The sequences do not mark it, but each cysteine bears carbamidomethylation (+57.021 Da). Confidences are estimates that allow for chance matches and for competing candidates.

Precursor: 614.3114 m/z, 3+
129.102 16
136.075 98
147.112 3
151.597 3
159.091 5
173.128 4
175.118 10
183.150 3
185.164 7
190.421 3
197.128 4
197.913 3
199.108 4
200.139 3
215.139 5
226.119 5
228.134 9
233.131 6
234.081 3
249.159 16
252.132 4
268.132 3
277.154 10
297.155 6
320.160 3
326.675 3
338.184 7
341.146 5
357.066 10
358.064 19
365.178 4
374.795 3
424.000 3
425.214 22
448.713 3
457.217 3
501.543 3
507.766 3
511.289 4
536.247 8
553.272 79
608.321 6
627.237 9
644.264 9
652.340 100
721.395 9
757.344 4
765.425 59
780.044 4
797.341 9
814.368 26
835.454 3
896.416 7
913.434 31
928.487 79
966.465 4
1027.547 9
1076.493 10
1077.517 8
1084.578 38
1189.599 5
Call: DKDGNNLGVYLVQSYR
Confidence: 98%
Modified residues: none | Chemical formula: C80H125N23O27 | Theoretical neutral mass: 1839.9115 Da | Precursor mass error: +0.5 ppm | Explained intensity: 81% | Backbone bonds with an ion: 10 of 15 | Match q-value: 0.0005 | Species: Flavobacterium johnsoniae | Measured neutral mass: 1839.912 Da | Order not shown by the fragments: D1-N6
Interpreted peaks:
- 136.075: Imm-Y
- 175.118: y1
- 200.139: int. NL-CO
- 226.119: b2-H2O
- 228.134: int. NL
- 249.159: int. YL-CO
- 268.132: y4-H2O++
- 277.154: int. YL
- 320.160: int. GVY
- 326.675: y5++
- 338.184: y2
- 341.146: b3-H2O
- 425.214: y3
- 448.713: b9-NH3++
- 457.217: b9++
- 536.247: y4-NH3
- 553.272: y4
- 627.237: b6-NH3
- 644.264: b6
- 652.340: y5
- 757.344: b7
- 765.425: y6
- 797.341: b8-NH3
- 814.368: b8
- 896.416: b9-NH3
- 913.434: b9
- 928.487: y7
- 1027.547: y8
- 1076.493: b10
- 1084.578: y9
- 1189.599: b11

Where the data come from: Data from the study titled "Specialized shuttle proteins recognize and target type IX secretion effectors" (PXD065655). Source species: Flavobacterium johnsoniae. Sample conditions: strain: CJ1827 (streptomycin-resistant derivative of ATCC 17061); material: cell lysate; medium: Casitone Yeast Extract (CYE); extract: anti-GFP co-immunoprecipitation after DSSO cross-linking. Protein digestion was performed with trypsin. MS instrument: Q Exactive Plus. Multiply charged fragments may be listed at their singly charged m/z, since the data were charge-deconvoluted.